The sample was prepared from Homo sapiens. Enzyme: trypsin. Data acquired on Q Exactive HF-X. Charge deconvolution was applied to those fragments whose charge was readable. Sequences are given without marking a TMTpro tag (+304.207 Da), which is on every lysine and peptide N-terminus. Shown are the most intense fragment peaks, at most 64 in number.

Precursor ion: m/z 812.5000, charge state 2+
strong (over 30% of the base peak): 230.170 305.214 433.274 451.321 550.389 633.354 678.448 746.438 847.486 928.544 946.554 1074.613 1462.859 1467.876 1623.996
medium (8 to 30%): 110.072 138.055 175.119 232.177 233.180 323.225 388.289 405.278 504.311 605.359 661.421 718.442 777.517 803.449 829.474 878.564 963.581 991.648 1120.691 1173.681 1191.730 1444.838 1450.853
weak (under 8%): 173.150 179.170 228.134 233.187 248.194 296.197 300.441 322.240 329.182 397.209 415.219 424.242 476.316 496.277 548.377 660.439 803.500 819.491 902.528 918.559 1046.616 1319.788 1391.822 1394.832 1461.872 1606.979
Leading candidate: QAELTVQVK [very high]
Mods: only the fixed ones | Calculated monoisotopic mass: 1622.9853 Da | Cleavages seen: 8 of 8 | Protein: Poliovirus receptor (PVR, P15151) | Protein positions: 322-330 | Precursor neutral mass: 1622.985 Da | Stretches of unproven order: none
Matched peaks: y1+ = 451.321, y2+ = 550.389, y3+ = 678.448, y4+ = 777.517, y5+ = 878.564, y6+ = 991.648, y7+ = 1120.691, y8+ = 1191.730, b1+ = 433.274, b2+ = 504.311, b3+ = 633.354, b4+ = 746.438, b5+ = 847.486, b6+ = 946.554, b7+ = 1074.613, b8+ = 1173.681, y3-H2O+ = 660.439, y3-NH3+ = 661.421, b5-H2O+ = 829.474, b6-H2O+ = 928.544, a1+ = 405.278, a2+ = 476.316, a3+ = 605.359, a4+ = 718.442, a5+ = 819.491, a6+ = 918.559, a7+ = 1046.616, precursor-H2O++ = 803.500, precursor+ = 1623.996, int VQ = 228.134, int TVQ = 329.182, int AELT = 415.219, cleaved tag = 305.214